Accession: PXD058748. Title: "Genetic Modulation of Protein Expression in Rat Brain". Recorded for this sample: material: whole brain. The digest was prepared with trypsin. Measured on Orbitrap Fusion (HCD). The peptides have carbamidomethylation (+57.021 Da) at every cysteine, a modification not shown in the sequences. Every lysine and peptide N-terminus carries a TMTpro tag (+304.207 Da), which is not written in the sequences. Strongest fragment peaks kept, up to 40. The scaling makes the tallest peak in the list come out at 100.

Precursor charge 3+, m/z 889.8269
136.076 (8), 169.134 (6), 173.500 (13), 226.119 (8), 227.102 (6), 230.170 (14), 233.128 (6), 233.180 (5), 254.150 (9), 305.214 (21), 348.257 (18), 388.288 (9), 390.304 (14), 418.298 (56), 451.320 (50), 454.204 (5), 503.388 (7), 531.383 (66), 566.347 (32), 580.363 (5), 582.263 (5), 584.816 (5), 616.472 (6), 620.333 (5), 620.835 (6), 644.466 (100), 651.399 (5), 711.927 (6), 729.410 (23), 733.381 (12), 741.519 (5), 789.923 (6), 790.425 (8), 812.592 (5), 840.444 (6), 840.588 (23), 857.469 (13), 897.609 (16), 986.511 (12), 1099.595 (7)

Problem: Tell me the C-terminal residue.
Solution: K, lysine.

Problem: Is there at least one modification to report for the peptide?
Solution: Yes. To report: oxidation on M13.

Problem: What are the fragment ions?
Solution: Imm-Y at 136.076, int. GPA at 226.119, int. PVG at 254.150, whole tag at 305.214, a1 at 390.304, b1 at 418.298, y1 at 451.320, a2 at 503.388, b2 at 531.383, y2 at 566.347, a3 at 616.472, b3 at 644.466, y3 at 729.410, b4 at 741.519, a5 at 812.592, y4-NH3 at 840.444, b5 at 840.588, y4 at 857.469, b6 at 897.609, y5 at 986.511, y6 at 1099.595

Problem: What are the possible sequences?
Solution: LILPVGPAGGNQM[Oxidation]LEQYDK (confidence 0.99)